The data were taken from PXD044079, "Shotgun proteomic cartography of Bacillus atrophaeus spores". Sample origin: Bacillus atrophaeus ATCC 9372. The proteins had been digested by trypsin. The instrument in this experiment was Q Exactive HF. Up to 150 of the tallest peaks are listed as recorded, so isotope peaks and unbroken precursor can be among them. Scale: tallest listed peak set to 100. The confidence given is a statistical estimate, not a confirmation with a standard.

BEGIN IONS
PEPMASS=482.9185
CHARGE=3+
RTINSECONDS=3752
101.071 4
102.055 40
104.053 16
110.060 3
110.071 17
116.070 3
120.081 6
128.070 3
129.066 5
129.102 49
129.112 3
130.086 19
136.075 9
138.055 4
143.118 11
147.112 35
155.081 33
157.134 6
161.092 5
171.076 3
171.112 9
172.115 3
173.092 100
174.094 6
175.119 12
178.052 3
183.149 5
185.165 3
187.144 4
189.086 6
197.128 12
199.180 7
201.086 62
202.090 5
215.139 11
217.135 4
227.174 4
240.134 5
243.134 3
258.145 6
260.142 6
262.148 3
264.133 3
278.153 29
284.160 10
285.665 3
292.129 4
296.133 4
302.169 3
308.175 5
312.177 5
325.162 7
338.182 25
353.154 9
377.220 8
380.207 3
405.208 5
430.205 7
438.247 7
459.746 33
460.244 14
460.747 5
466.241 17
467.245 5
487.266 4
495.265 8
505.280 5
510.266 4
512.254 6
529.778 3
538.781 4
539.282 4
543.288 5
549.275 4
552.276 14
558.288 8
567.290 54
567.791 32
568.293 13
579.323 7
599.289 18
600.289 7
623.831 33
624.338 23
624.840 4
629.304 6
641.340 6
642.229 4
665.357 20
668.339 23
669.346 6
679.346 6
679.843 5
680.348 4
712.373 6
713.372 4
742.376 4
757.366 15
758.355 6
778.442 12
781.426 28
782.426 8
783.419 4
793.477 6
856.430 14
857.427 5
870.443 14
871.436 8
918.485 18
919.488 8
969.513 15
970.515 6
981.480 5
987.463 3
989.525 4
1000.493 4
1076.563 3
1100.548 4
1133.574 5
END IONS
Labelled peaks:
m/z 147.11: y1 +K
m/z 278.15: y2 +M
m/z 377.22: y3 +V
m/z 505.28: y4 +Q
m/z 668.34: y5 +Y
m/z 781.43: y6 +L
m/z 918.49: y7 +H
m/z 459.75: y7 2+
m/z 989.53: y8 +A
m/z 495.27: y8 2+
m/z 1076.56: y9 +S
m/z 538.78: y9 2+
m/z 1133.57: y10 +G
m/z 567.29: y10 2+
m/z 623.83: y11 2+ +I
m/z 201.09: b2 +AE
m/z 129.10: y1-H2O
m/z 130.09: y1-NH3
m/z 260.14: y2-H2O
m/z 487.27: y4-H2O
m/z 529.78: y9-H2O 2+
m/z 558.29: y10-H2O 2+
m/z 679.35: y12-H2O 2+
m/z 173.09: a2
m/z 143.12: internal IG-CO
m/z 171.11: internal IG
m/z 215.14: internal EI-CO
m/z 240.13: internal IGS-H2O
m/z 243.13: internal EI
m/z 258.15: internal IGS
m/z 264.13: internal YQ-CO
m/z 292.13: internal YQ
m/z 296.13: internal SAH
m/z 353.15: internal GSAH
m/z 101.07: imm(Q)
m/z 102.06: imm(E)
m/z 104.05: imm(M)
m/z 110.07: imm(H)
m/z 136.08: imm(Y)
m/z 174.09: a2 isotope
m/z 202.09: b2 isotope
m/z 460.24: y7 2+ isotope
m/z 460.75: y7 2+ 2nd isotope
m/z 539.28: y9 2+ isotope
m/z 567.79: y10 2+ isotope
m/z 568.29: y10 2+ 2nd isotope
m/z 624.34: y11 2+ isotope
m/z 624.84: y11 2+ 2nd isotope
m/z 669.35: y5 isotope
m/z 679.84: y12-H2O 2+ isotope
m/z 680.35: y12-H2O 2+ 2nd isotope
m/z 782.43: y6 isotope
m/z 919.49: y7 isotope
Interpretation: AEIGSAHLYQVMK
Conf.: 99%
Mods: none
Chemical formula: C64H103N17O19S
Monoisotopic mass: 1445.7337 Da
Mass error: -0.0 ppm
Share of listed intensity explained: 64%
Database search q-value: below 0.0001
From protein: Nucleotidyltransferase-like domain-containing protein (BATR1942_01950, A0ABM5LU24)
Location: 219-231
Taxon: Bacillus atrophaeus
Neutral mass: 1445.734 Da
Order not shown by the fragments: A1-E2
Likely also present: STIIVDYR, charge 2, m/z 483.77; its peaks: y1 175.12, b2 189.09, b3 302.17, y2 338.18, y4 552.28, y5 665.36, y6 778.44